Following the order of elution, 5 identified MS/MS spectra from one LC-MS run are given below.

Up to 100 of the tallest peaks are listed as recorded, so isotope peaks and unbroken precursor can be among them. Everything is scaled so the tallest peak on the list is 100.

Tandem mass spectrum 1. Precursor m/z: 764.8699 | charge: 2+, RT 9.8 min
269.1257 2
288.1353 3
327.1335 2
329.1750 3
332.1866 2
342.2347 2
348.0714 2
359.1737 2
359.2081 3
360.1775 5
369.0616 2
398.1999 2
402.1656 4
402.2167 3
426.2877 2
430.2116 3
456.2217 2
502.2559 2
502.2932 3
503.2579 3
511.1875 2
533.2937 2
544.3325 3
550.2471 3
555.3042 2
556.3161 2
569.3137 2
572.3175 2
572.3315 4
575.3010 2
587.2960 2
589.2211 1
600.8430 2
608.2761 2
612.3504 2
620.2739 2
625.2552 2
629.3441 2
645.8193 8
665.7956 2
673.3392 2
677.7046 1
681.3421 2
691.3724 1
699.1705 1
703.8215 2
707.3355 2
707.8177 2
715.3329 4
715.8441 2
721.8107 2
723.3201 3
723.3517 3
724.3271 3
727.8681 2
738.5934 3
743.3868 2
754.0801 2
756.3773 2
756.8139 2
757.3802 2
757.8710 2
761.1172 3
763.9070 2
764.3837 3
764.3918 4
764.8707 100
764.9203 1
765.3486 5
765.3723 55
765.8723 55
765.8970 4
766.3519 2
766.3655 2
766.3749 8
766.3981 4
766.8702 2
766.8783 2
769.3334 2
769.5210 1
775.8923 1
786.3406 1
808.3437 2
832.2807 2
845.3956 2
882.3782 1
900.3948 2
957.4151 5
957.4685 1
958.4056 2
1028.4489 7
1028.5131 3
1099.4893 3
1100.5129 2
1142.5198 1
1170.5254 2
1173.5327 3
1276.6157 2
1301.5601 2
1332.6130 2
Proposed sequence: VKMAAAGGGGGGGRYYG - 0.99
Mods: none; Elemental formula: C65H101N21O20S; Bonds covered: 10 of 16; Observed mass: 1527.725 Da
Ion assignments: 359.21 -> b3, 402.17 -> y3, 402.22 -> internal KMAA, 550.25 -> y13++, 572.32 -> b6, 629.34 -> b7, 645.82 -> b15++, 715.33 -> y16++, 743.39 -> b9, 764.87 -> parent++, 765.37 -> parent++ isotope, 765.87 -> parent++ 2nd isotope, 769.33 -> y8-NH3, 786.34 -> y8, 900.39 -> y10, 957.42 -> y11, 1028.45 -> y12, 1099.49 -> y13, 1170.53 -> y14, 1301.56 -> y15

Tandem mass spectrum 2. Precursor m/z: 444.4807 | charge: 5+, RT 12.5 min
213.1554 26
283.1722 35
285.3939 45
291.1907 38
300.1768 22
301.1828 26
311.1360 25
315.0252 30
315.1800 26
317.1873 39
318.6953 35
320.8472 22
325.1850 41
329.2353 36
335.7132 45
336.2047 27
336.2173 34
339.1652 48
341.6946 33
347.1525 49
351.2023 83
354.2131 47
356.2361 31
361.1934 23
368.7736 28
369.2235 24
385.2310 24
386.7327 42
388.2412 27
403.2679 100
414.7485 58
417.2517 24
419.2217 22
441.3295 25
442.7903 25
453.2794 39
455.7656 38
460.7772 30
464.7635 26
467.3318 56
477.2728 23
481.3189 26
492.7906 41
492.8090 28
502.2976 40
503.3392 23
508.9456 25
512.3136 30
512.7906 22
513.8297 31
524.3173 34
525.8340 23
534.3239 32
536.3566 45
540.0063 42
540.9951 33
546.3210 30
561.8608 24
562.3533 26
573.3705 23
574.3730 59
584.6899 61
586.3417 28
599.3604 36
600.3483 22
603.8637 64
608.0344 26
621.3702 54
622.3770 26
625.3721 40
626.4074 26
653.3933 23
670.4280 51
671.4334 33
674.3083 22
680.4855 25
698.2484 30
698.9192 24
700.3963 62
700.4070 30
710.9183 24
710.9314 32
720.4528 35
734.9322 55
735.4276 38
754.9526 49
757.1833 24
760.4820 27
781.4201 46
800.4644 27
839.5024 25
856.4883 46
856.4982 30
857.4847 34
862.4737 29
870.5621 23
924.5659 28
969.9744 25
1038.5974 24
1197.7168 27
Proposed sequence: AVLLPKKSSATVGPKAPAVGKKA - 0.90
Mods: none; Elemental formula: C101H180N28O27; Bonds covered: 7 of 22; Observed mass: 2217.367 Da
Ion assignments: 335.71 -> y7++, 336.22 -> y7++ isotope, 403.27 -> y4, 512.31 -> y11++, 561.86 -> y12++, 573.37 -> y6, 603.86 -> y13-NH3++, 608.03 -> y19+++, 653.39 -> y7-NH3, 670.43 -> y7, 671.43 -> y7 isotope, 734.93 -> y16++, 735.43 -> y16++ isotope

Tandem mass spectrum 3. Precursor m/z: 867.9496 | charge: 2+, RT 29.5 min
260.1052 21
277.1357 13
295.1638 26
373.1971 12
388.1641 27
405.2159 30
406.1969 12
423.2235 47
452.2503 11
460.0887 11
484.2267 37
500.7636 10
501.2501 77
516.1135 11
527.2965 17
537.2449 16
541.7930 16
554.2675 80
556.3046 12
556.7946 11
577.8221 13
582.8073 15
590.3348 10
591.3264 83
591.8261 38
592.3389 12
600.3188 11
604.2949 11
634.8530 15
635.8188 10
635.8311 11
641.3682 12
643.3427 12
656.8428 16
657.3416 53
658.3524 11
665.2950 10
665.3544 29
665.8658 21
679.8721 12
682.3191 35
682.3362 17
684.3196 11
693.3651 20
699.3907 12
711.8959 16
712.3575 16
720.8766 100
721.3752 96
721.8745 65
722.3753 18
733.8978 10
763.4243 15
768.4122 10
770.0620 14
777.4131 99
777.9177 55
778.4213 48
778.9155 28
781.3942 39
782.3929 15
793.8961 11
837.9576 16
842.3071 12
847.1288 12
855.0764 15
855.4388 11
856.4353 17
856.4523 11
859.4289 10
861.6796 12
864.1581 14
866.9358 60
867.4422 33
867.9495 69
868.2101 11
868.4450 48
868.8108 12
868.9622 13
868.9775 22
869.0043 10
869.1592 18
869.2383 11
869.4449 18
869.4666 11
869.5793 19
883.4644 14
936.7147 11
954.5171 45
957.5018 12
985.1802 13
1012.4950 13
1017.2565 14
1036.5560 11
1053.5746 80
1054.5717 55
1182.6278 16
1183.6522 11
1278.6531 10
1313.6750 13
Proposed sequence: GISAQQNRVVGAMQLY - 0.99
Mods: none; Elemental formula: C74H123N23O23S; Bonds covered: 9 of 15; Observed mass: 1733.885 Da
Ion assignments: 260.11 -> internal MQ, 295.16 -> y2, 388.16 -> internal GAMQ, 405.22 -> y3-H2O, 406.20 -> y3-NH3, 423.22 -> y3, 527.30 -> b10++, 537.24 -> y4-NH3, 554.27 -> y4, 582.81 -> b12-NH3++, 591.33 -> b12++, 591.83 -> b12++ isotope, 656.84 -> b13++, 665.30 -> y6-NH3, 682.32 -> y6, 712.36 -> b14-NH3++, 720.88 -> b14++, 721.38 -> b14++ isotope, 721.87 -> b14++ 2nd isotope, 722.38 -> b14++ 3rd isotope, 768.41 -> b15-H2O++, 777.41 -> b15++, 777.92 -> b15++ isotope, 778.42 -> b15++ 2nd isotope, 781.39 -> y7, 782.39 -> y7 isotope, 855.44 -> b8, 859.43 -> parent-NH3++, 867.95 -> parent++, 868.45 -> parent++ isotope, 954.52 -> b9, 1036.56 -> y9, 1053.57 -> b10, 1054.57 -> b10 isotope, 1278.65 -> y11

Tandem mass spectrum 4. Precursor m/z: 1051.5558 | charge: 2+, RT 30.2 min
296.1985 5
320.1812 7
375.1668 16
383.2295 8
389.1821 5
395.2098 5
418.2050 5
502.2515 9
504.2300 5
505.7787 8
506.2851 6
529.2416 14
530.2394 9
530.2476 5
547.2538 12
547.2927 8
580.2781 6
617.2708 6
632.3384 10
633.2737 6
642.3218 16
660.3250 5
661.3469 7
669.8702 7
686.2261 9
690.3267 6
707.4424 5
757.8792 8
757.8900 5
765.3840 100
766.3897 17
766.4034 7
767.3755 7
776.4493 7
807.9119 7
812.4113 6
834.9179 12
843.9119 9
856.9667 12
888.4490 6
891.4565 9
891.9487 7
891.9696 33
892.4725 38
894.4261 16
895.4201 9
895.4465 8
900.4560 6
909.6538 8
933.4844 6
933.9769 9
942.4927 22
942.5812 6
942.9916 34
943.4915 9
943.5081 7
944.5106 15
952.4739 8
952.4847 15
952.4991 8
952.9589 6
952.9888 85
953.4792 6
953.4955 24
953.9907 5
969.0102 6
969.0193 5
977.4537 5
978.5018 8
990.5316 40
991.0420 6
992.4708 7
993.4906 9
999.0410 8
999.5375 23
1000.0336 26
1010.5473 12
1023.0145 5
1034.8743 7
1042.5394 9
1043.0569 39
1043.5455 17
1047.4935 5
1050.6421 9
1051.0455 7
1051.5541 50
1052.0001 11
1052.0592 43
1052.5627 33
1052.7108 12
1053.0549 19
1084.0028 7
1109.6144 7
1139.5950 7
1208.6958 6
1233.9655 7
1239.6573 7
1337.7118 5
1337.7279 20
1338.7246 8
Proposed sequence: VVPSPKVSDTVVEPYNATLS - 0.99
Mods: none; Elemental formula: C94H152N22O32; Bonds covered: 11 of 19; Observed mass: 2101.097 Da
Ion assignments: 296.20 -> b3, 320.18 -> y3, 375.17 -> internal PYN, 383.23 -> b4, 505.78 -> b10++, 506.29 -> b10++ isotope, 547.25 -> internal PYNAT, 707.44 -> b7, 765.38 -> y7, 766.39 -> y7 isotope, 891.97 -> b17++, 892.47 -> b17++ isotope, 894.43 -> y8, 895.45 -> y17-NH3++, 933.48 -> b18-H2O++, 933.98 -> b18-NH3++, 942.49 -> b18++, 942.99 -> b18++ isotope, 943.49 -> b18++ 2nd isotope, 952.48 -> y18++, 990.53 -> b19-NH3++, 991.04 -> b19-NH3++ isotope, 993.49 -> y9, 999.04 -> b19++, 1010.55 -> b10, 1042.54 -> parent-H2O++, 1043.06 -> parent-NH3++, 1051.55 -> parent++, 1052.06 -> parent++ isotope, 1052.56 -> parent++ 2nd isotope, 1109.61 -> b11, 1208.70 -> b12, 1337.73 -> b13, 1338.72 -> b13 isotope

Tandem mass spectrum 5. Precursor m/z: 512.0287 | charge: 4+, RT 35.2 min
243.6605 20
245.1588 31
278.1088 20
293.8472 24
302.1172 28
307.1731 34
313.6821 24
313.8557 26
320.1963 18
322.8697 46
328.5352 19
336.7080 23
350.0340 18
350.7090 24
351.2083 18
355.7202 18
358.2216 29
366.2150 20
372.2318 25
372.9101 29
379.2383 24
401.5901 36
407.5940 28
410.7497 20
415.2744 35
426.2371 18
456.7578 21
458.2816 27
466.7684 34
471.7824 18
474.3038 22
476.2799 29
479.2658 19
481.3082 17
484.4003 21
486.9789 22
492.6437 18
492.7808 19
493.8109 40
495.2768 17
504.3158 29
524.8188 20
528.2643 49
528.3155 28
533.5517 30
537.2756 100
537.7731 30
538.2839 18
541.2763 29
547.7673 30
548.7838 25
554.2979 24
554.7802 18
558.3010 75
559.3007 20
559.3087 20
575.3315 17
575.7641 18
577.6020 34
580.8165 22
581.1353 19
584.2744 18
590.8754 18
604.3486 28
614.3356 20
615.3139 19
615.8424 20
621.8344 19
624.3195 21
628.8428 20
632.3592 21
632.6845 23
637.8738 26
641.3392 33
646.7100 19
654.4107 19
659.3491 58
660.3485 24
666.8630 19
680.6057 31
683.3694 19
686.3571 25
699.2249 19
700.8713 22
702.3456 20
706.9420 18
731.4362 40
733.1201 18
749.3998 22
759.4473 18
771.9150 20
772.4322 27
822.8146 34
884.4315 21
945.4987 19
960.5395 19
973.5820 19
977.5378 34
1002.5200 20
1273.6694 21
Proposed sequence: RKSADTLWDIQKDLKDL - 0.90
Mods: none; Elemental formula: C90H149N25O29; Bonds covered: 6 of 16; Observed mass: 2044.086 Da
Ion assignments: 366.22 -> y6++, 372.23 -> b3, 528.26 -> b9-H2O++, 537.28 -> b9++, 537.77 -> b9++ isotope, 541.28 -> b5-NH3, 558.30 -> b5, 559.30 -> b5 isotope, 559.31 -> b5 isotope, 628.84 -> y10-NH3++, 641.34 -> b6-H2O, 659.35 -> b6, 660.35 -> b6 isotope, 731.44 -> y6, 772.43 -> b7, 1273.67 -> y10

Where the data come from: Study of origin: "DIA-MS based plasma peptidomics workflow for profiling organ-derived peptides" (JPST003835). The sample was prepared from Mus musculus. Sample details: material: cerebellum; extract: endogenous peptide extract. The workflow contained no protease digestion step. Instrument used: timsTOF HT.